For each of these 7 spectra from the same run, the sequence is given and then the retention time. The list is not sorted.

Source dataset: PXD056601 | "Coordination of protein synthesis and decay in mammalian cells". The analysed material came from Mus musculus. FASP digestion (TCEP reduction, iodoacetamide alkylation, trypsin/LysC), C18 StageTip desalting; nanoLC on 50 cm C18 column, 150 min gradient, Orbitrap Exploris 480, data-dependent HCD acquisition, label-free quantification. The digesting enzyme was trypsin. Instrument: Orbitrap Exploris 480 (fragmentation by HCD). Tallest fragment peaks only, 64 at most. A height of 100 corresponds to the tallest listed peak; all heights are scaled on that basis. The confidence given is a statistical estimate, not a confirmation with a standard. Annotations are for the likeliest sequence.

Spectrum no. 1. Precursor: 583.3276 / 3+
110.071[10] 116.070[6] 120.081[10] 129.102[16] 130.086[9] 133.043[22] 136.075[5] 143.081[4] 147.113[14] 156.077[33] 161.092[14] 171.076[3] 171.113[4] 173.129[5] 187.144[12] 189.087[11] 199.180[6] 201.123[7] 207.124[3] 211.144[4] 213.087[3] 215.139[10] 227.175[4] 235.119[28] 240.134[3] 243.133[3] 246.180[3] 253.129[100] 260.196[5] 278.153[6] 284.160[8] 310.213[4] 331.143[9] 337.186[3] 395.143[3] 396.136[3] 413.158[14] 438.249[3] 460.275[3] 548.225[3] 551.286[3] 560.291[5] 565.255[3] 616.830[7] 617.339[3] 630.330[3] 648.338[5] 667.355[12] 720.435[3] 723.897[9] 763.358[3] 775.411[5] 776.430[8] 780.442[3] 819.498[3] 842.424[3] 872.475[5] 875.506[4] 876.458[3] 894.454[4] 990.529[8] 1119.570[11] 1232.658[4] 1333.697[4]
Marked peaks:
- y1, 147.113
- y2, 278.153
- y5, 648.338
- y6, 776.430
- y7, 875.506
- y7²⁺, 438.249
- y8, 990.529
- y9, 1119.570
- y9²⁺, 560.291
- y10, 1232.658
- y10²⁺, 616.830
- y11, 1333.697
- y11²⁺, 667.355
- y12²⁺, 723.897
- y13²⁺, 780.442
- b2, 189.087
- y1-H2O, 129.102
- y1-NH3, 130.086
- y5-H2O, 630.330
- y9-H2O²⁺, 551.286
- b2-H2O, 171.076
- b3-H2O, 284.160
- a2, 161.092
Top hit: TSLLTLEDVKQELMK
P(correct): 90%
Elution time: 117.2 minutes

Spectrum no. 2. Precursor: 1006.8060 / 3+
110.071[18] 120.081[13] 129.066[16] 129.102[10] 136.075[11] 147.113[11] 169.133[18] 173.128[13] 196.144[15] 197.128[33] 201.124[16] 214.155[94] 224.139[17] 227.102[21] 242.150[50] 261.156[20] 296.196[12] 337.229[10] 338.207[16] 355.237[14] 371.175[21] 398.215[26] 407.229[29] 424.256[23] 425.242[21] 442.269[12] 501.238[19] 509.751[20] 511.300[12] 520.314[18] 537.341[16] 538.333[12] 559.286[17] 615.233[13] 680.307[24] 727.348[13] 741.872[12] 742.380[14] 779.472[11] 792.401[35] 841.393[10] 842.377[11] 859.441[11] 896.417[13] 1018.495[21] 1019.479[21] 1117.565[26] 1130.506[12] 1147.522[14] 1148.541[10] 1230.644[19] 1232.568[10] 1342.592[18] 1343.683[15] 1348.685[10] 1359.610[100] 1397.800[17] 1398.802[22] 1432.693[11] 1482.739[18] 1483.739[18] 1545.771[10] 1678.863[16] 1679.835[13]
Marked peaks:
- y1, 147.113
- y2, 261.156
- y3, 398.215
- y4, 511.300
- y7, 859.441
- y8, 1019.479
- y9, 1147.522
- y11, 1359.610
- y11²⁺, 680.307
- y21²⁺, 1232.568
- b2, 242.150
- b3, 355.237
- b4, 442.269
- b13, 1432.693
- y1-H2O, 129.102
- y8-H2O²⁺, 501.238
- y9-NH3, 1130.506
- y11-NH3, 1342.592
- b2-H2O, 224.139
- b3-H2O, 337.229
- b3-NH3, 338.207
- b4-H2O, 424.256
- b4-NH3, 425.242
- b5-H2O, 537.341
- b5-NH3, 538.333
- b7-H2O, 779.472
- a2, 214.155
- internal-IS-CO, 173.128
- internal-IS, 201.124
- Imm-H, 110.071
- Imm-F, 120.081
Top hit: QIISILESMSNDTNLPDQC[Carbamidomethyl]NSFLHNK
P(correct): 90%
Elution time: 122.2 minutes

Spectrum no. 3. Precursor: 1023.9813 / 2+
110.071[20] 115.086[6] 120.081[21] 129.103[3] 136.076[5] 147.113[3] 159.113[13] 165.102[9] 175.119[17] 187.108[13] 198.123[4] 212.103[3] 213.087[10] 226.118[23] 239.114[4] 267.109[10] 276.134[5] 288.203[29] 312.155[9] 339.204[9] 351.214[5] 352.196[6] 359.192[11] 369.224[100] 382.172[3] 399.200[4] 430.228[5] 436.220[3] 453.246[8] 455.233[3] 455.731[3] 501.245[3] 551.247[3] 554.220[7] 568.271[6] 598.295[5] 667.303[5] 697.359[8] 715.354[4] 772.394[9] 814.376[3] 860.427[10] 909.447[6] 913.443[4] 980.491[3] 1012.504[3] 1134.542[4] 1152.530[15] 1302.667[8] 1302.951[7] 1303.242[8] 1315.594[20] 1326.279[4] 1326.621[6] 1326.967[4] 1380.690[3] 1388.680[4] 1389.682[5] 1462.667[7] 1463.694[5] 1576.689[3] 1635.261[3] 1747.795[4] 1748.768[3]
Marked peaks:
- y1, 175.119
- y3, 369.224
- y5, 598.295
- y6, 697.359
- y7, 860.427
- y9, 1152.530
- y10, 1315.594
- y11, 1462.667
- y12, 1576.689
- b2, 187.108
- y3-H2O, 351.214
- y3-NH3, 352.196
- b4-H2O, 339.204
- b5-H2O, 453.246
- b6-NH3, 568.271
- a2, 159.113
- internal-DP, 213.087
- internal-LGNN, 399.200
- internal-NFYE, 554.220
- Imm-F, 120.081
- Imm-Y, 136.076
Top hit: SVLGNNFYEYYVNDPPR
P(correct): 99%
Elution time: 111.0 minutes

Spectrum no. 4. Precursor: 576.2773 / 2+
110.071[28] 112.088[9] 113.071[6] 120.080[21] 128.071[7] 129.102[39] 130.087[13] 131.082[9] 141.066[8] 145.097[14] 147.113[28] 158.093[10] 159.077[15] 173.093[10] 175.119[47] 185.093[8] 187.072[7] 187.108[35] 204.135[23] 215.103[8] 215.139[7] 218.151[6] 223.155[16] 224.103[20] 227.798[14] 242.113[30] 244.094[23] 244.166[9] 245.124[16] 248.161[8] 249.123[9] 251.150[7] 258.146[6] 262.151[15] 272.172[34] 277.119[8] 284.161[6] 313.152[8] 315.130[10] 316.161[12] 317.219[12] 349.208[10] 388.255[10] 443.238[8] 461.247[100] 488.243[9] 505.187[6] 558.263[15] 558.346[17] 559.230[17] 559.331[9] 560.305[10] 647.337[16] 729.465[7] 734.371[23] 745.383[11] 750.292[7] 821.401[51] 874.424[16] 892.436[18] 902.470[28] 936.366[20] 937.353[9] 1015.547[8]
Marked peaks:
- y1, 147.113
- y2, 204.135
- y3, 317.219
- y4, 388.255
- y6, 560.305
- y7, 647.337
- y8, 734.371
- y9, 821.401
- y10, 892.436
- b2, 159.077
- y1-H2O, 129.102
- y1-NH3, 130.087
- y2-NH3, 187.108
- y10-H2O, 874.424
- y11-H2O²⁺, 488.243
- b2-H2O, 141.066
- b3-H2O, 242.113
- b4-H2O, 313.152
- a2, 131.082
- internal-GDA, 244.094
Top hit: GTTASSSGDALGK
P(correct): 99%
Elution time: 38.2 minutes

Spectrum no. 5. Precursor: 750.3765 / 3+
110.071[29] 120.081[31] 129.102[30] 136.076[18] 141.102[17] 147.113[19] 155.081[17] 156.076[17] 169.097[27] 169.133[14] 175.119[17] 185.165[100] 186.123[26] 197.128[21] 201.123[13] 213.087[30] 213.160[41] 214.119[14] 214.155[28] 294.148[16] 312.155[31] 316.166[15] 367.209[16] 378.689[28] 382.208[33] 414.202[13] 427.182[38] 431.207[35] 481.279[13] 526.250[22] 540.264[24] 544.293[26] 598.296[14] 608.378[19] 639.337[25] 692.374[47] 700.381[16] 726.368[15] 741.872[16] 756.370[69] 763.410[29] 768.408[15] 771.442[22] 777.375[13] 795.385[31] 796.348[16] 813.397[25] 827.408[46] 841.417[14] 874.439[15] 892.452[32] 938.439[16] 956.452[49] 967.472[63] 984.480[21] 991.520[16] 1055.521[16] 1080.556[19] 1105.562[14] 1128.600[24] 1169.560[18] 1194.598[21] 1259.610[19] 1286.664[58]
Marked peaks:
- y1, 147.113
- y2, 294.148
- y3, 431.207
- y4, 544.293
- y6, 756.370
- y6²⁺, 378.689
- y7, 827.408
- y8, 956.452
- y9, 1055.521
- y10, 1169.560
- b2, 197.128
- b3, 312.155
- b5, 526.250
- b6, 639.337
- b7, 726.368
- b8, 813.397
- b10, 967.472
- b11, 1080.556
- b12, 1194.598
- y1-H2O, 129.102
- y3-CH4SO, 367.209
- y6-CH4SO, 692.374
- y7-CH4SO, 763.410
- y8-CH4SO, 892.452
- y8-H2O, 938.439
- y9-CH4SO, 991.520
- y10-CH4SO, 1105.562
- b8-H2O, 795.385
- a2, 169.133
- internal-AP-CO, 141.102
- internal-PG, 155.081
- internal-AP, 169.097
- internal-NV-CO, 186.123
- internal-IS, 201.123
- internal-PD, 213.087
- internal-NV, 214.119
- internal-PGIN, 382.208
- internal-PDVD, 427.182
- internal-PGINV, 481.279
- internal-PDVDI, 540.264
- Imm-H, 110.071
Top hit: VPDVDISSPGINVEAPDIHM[Oxidation]K
P(correct): 95%
Not ruled out: PVDVDISSPGINVEAPDIHM[Oxidation]K 5%
These differ by one swap of neighbours.
Elution time: 97.6 minutes

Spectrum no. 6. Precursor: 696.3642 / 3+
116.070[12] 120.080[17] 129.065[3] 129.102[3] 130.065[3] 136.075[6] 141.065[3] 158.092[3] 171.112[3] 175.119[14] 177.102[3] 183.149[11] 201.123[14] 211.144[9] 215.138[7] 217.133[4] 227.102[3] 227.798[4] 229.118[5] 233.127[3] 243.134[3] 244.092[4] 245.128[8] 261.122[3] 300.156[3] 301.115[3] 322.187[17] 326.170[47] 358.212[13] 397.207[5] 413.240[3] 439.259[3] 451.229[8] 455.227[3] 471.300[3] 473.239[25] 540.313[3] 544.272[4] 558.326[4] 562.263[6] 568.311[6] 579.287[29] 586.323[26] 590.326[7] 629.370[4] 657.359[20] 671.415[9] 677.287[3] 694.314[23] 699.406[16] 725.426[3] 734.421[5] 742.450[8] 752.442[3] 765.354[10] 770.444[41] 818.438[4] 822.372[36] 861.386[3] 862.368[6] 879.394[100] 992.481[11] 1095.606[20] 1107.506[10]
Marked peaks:
- y1, 175.119
- y2, 322.187
- y3, 451.229
- y4, 579.287
- y5, 694.314
- y6, 765.354
- y7, 822.372
- y8, 879.394
- y9, 992.481
- y10, 1107.506
- b2, 211.144
- b3, 358.212
- b4, 471.300
- b5, 586.323
- b6, 699.406
- b7, 770.444
- b10, 1095.606
- y1-NH3, 158.092
- y4-NH3, 562.263
- y5-NH3, 677.287
- y8-H2O, 861.386
- y8-NH3, 862.368
- b5-H2O, 568.311
- a2, 183.149
- a5, 558.326
- a6, 671.415
- a7, 742.450
- internal-GA, 129.065
- internal-IG, 171.112
- internal-LD-CO, 201.123
- internal-PF-CO, 217.133
- internal-LD, 229.118
- internal-DQ, 244.092
- internal-PF, 245.128
- internal-DIA, 300.156
- internal-GGAD, 301.115
- internal-PLD, 326.170
- internal-DIAP, 397.207
- internal-LDIA, 413.240
- internal-PFLD, 473.239
- internal-PFLDIA, 657.359
- Imm-F, 120.080
Top hit: LPFLDIAPLDIGGADQEFR
P(correct): 99%
Elution time: 132.2 minutes

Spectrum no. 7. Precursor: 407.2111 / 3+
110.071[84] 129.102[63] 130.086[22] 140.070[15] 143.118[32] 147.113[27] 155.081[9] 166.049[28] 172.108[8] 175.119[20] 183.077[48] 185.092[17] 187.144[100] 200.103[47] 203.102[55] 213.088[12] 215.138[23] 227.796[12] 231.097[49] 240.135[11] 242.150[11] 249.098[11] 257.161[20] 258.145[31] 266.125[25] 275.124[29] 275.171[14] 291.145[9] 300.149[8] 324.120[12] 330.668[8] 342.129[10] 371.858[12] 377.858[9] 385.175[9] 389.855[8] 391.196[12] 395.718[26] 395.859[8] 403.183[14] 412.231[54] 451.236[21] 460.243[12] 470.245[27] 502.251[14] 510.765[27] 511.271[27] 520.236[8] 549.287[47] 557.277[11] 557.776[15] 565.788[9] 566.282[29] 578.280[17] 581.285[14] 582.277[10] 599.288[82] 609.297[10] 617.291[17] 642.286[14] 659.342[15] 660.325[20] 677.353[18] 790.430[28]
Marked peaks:
- y1, 147.113
- y2, 275.171
- y3, 412.231
- y4, 549.287
- y5, 677.353
- y6, 790.430
- y6²⁺, 395.718
- y7²⁺, 460.243
- y8²⁺, 510.765
- b2, 200.103
- y1-H2O, 129.102
- y1-NH3, 130.086
- y2-H2O, 257.161
- y2-NH3, 258.145
- y5-NH3, 660.325
- y5-NH3²⁺, 330.668
- y7-H2O²⁺, 451.236
- y8-NH3²⁺, 502.251
- y9-H2O²⁺, 565.788
- y9-NH3²⁺, 566.282
- b2-NH3, 183.077
- a2, 172.108
- internal-QHH, 403.183
- Imm-H, 110.071
- y8²⁺ M+1, 511.271
Top hit: AQTELQHHQK
P(correct): 99%
Elution time: 27.9 minutes